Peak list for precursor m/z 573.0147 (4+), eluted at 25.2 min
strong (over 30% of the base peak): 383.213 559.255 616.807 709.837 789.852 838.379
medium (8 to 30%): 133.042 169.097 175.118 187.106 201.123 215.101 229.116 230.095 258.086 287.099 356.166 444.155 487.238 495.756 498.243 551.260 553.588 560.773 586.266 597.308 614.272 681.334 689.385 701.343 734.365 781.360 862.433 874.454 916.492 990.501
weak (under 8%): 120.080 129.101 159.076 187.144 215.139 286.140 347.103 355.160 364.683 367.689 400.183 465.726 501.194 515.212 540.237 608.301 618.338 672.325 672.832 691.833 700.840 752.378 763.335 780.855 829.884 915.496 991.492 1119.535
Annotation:
  133.04 Imm-C(cam)
  175.12 y1
  187.11 a2
  201.12 int. DL-CO
  215.10 b2
  229.12 int. DL
  286.14 int. LDG
  287.10 int. DGN
  347.10 int. C[+57.0215]GE
  367.69 y6^2+
  383.21 y3
  400.18 int. LDGN
  444.16 int. PC[+57.0215]GE
  498.24 y4
  551.26 y9-H2O^2+
  559.26 y14^3+
  597.31 y5
  614.27 b6
  616.81 y10^2+
  672.33 y11-H2O^2+
  672.83 y11-H2O^2+ 13C
  681.33 y11^2+
  700.84 y12-H2O^2+
  701.34 y12-H2O^2+ 13C
  709.84 y12^2+
  734.37 y6
  780.86 y13-H2O^2+
  781.36 y13-H2O^2+ 13C
  789.85 y13^2+
  838.38 y14^2+
Leading candidate: VDLDGNPC[+57.0215]GELEQQHVDHAR
Estimated confidence: 0.99
Could also be: none found
PTMs: carbamidomethylation on C8; Theoretical neutral mass: 2288.0240 Da; Precursor mass error: +2.5 ppm; Residues the ladder does not order: V1-D2, L3-N6, L11-Q14, H18-A19

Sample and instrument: The digest was prepared with trypsin. Which instrument and fragmentation? Orbitrap Exploris 480 and HCD.